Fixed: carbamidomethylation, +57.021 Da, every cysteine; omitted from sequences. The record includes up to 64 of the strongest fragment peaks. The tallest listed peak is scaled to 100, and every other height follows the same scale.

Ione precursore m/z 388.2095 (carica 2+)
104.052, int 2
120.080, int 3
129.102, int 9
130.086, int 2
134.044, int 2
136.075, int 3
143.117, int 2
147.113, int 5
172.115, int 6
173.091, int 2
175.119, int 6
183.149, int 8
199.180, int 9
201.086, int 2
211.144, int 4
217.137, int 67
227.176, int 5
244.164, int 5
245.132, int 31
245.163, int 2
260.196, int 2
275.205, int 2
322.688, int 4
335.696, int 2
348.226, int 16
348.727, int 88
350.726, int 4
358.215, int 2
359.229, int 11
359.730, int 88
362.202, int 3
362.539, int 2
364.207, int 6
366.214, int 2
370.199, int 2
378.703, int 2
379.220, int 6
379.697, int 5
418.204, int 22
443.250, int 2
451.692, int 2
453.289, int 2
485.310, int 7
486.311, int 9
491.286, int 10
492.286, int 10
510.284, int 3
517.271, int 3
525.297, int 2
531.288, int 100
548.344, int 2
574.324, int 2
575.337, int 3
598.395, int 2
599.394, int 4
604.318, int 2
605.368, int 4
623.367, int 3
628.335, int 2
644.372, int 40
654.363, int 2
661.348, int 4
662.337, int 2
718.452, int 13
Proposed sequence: MLINER
ID confidence: about even
Observed mass: 774.404 Da
Fragment assignments:
104.052, int 2 [imm(M)]
120.080, int 3 [none]
129.102, int 9 [none]
130.086, int 2 [none]
134.044, int 2 [none]
136.075, int 3 [none]
143.117, int 2 [none]
147.113, int 5 [none]
172.115, int 6 [none]
173.091, int 2 [none]
175.119, int 6 [y1]
183.149, int 8 [none]
199.180, int 9 [internal LI-CO]
201.086, int 2 [none]
211.144, int 4 [none]
217.137, int 67 [a2]
227.176, int 5 [internal LI]
244.164, int 5 [none]
245.132, int 31 [b2]
245.163, int 2 [none]
260.196, int 2 [none]
275.205, int 2 [none]
322.688, int 4 [y5^2]
335.696, int 2 [none]
348.226, int 16 [none]
348.727, int 88 [none]
350.726, int 4 [none]
358.215, int 2 [b3]
359.229, int 11 [none]
359.730, int 88 [none]
362.202, int 3 [none]
362.539, int 2 [none]
364.207, int 6 [none]
366.214, int 2 [none]
370.199, int 2 [none]
378.703, int 2 [none]
379.220, int 6 [none]
379.697, int 5 [parent-NH3^2]
418.204, int 22 [y3]
443.250, int 2 [none]
451.692, int 2 [none]
453.289, int 2 [none]
485.310, int 7 [none]
486.311, int 9 [none]
491.286, int 10 [none]
492.286, int 10 [none]
510.284, int 3 [none]
517.271, int 3 [none]
525.297, int 2 [none]
531.288, int 100 [y4]
548.344, int 2 [none]
574.324, int 2 [none]
575.337, int 3 [none]
598.395, int 2 [none]
599.394, int 4 [none]
604.318, int 2 [none]
605.368, int 4 [none]
623.367, int 3 [none]
628.335, int 2 [none]
644.372, int 40 [y5]
654.363, int 2 [none]
661.348, int 4 [none]
662.337, int 2 [none]
718.452, int 13 [none]

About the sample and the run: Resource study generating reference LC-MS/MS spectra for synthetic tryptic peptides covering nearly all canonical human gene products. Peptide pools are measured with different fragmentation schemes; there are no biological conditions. Experimental condition: run type: standard. Frag. method: HCD. The sample consists of synthetic peptides.